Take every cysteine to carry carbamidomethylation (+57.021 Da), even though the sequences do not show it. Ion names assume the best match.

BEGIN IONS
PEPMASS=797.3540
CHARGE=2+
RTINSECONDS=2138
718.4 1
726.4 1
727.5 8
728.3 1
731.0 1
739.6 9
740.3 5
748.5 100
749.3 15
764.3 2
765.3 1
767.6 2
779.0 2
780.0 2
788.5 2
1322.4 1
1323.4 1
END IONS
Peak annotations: 748.5 precursor-H3PO4(2+)
Sequence: RGS(ph)PEEATEREPR (prob. 40%); else RGSPEEAT(ph)EREPR (prob. 20%)
Precursor neutral mass: 1592.693 Da

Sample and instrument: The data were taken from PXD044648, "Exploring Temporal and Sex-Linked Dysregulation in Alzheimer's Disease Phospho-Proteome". Material from Mus musculus was analysed. Digestion protease: trypsin. Peptides were fragmented with CID and the spectra were recorded on LTQ Orbitrap Elite. Low-resolution MS/MS; allow 0.5 m/z on fragment masses.